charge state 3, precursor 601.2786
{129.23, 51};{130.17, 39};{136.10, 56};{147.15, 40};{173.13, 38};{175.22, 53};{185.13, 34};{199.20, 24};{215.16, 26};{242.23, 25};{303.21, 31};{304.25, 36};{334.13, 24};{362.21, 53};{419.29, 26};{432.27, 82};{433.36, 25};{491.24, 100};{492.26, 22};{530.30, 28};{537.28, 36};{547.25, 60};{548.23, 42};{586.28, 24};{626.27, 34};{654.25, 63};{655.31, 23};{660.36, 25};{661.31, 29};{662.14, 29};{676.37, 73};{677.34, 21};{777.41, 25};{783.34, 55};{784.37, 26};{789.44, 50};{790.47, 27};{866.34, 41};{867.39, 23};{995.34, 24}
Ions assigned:
Imm-Y	136.10
y1	147.15
y2	303.21
a3	334.13
b3	362.21
y3	432.27
y3 M+1	433.36
b4	491.24
b4 M+1	492.26
y4-NH3	530.30
y4	547.25
b5	654.25
b5 M+1	655.31
y5	676.37
y5 M+1	677.34
b6	783.34
b6 M+1	784.37
y6	789.44
y6 M+1	790.47
b8-H2O	995.34
Leading candidate: (-17.03)-QLHEYETELEDERK
Probability correct: 0.99
Theoretical neutral mass: 1800.8166 Da
Intensity explained: 57%
Bond coverage: 10 of 13
Taxon: Mus musculus
Neutral mass: 1800.814 Da

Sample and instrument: The specimen is from Mus musculus. Recorded for this sample: material: spinal cord lysate; extract: SDS-PAGE gel slice, in-gel trypsin digest. The instrument used was Orbitrap Fusion Lumos. Fragment masses are of low resolution, good to about 0.5 m/z.